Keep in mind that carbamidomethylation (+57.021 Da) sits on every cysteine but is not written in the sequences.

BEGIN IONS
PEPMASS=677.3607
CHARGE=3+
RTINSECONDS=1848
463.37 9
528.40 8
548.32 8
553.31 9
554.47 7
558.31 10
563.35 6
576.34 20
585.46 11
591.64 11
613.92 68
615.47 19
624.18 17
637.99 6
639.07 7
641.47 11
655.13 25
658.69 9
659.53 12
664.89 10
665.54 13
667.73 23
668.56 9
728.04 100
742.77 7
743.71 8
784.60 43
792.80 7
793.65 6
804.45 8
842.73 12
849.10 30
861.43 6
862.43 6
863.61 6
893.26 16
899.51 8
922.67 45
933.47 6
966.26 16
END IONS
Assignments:
ion	m/z
y8	842.73
y9 +G	899.51
y11^2+ +NR	585.46
y12^2+ +G	613.92
y14^2+ +VE	728.04
y15^2+ +I	784.60
y16^2+ +E	849.10
y17^2+ +F	922.67
y18^2+ +S	966.26
b4	463.37
b5 +I	576.34
b7 +VE	804.45
b8 +G	861.43
b17^2+	893.26
ID: VSFEIVEGNRGPQASNVVK, probability 99%
Modified residues: none; Elemental formula: C88H144N26O29; Precursor error: +0.5 ppm; Matched intensity: 60%; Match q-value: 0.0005; Protein match: Cold shock protein CspD (cspD, P51777); Protein positions: 47-65; Organism: Bacillus subtilis; Order not shown by the fragments: V6-E7, N9-R10, P12-V17, V18-K19

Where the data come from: The sample was obtained from Bacillus subtilis subsp. subtilis str. 168. Sample details: strain: 168 trp+; material: cells (intracellular proteins); extract: Lys-C digest; method: LTQ Orbitrap Elite, CID. Fragmented by CID. Fragment tolerance: 0.5 m/z.